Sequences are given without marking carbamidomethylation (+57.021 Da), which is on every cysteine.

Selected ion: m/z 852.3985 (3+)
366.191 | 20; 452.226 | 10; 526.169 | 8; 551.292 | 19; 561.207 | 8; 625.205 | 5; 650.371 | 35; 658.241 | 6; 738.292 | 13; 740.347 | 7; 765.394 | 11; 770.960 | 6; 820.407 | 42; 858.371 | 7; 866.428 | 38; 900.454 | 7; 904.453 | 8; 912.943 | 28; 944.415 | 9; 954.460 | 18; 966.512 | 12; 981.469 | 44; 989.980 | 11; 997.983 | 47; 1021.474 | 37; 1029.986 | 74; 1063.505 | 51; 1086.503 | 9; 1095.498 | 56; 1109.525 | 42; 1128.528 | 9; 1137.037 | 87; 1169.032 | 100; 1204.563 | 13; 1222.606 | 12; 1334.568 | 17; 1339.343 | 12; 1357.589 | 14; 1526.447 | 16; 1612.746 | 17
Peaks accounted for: y3 (452.226) | y4 (551.292) | y5 (650.371) | y6 (765.394) | y7 (866.428) | y15++ (912.943) | b8 (944.415) | y8 (981.469) | y17-CH4SO++ (997.983) | y17-NH3++ (1021.474) | y17++ (1029.986) | y18-CH4SO++ (1063.505) | y18-H2O++ (1086.503) | y18++ (1095.498) | y9 (1109.525) | y19-CH4SO++ (1137.037) | y19++ (1169.032) | y20++ (1204.563) | y10 (1222.606)
Possible sequences:
* FAFMSM(ox)GRPEYLQDTDVVYNR (98%)
Bond coverage: 14 of 20 | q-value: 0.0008 | Precursor neutral mass: 2554.174 Da | Order taken from the database: S5-M6, G7-R8, P9-Y11, Y19-R21

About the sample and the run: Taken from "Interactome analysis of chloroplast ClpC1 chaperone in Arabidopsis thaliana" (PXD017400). The biological material was derived from Arabidopsis thaliana. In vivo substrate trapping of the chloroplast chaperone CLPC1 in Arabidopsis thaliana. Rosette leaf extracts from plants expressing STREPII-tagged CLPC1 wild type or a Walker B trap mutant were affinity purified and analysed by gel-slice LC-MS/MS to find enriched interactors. The protease here was trypsin. Mass spectrometer used: Q Exactive.